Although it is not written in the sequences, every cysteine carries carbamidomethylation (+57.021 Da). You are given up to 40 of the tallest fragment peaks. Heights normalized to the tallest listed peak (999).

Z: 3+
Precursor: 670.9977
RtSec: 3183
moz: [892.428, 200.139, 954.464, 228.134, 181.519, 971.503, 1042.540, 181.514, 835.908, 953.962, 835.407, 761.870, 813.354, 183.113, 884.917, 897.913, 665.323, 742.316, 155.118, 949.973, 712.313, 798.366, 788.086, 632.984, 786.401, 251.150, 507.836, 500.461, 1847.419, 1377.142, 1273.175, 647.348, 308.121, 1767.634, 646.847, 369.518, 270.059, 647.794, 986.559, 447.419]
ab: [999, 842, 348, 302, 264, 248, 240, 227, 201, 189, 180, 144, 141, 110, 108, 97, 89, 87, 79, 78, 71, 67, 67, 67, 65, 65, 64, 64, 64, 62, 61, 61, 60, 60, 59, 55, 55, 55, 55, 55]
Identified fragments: y8 at 971.50, y9 at 1042.54, y11²⁺ at 646.85, y13²⁺ at 761.87, y14²⁺ at 835.41, y15²⁺ at 892.43, y16³⁺ at 632.98, b2 at 228.13, a2 at 200.14, p-NH3³⁺ at 665.32, int LH at 251.15, int PLEEEN at 712.31, y11²⁺ 13C at 647.35, y14²⁺ 13C at 835.91
Peptide call: NINFDDLHAPLEEENIK, fairly confident, 90%
Error: +0.9 ppm | Matched intensity: 58% | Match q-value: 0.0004 | Taxon: Chlamydomonas reinhardtii | Stretches of unproven order: L7-H8, P10-K17

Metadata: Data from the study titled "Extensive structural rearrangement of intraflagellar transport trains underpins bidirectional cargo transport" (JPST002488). The origin of the sample is Chlamydomonas reinhardtii. The peptides come from proteins digested with trypsin. Mass spectrometer used: Orbitrap Eclipse.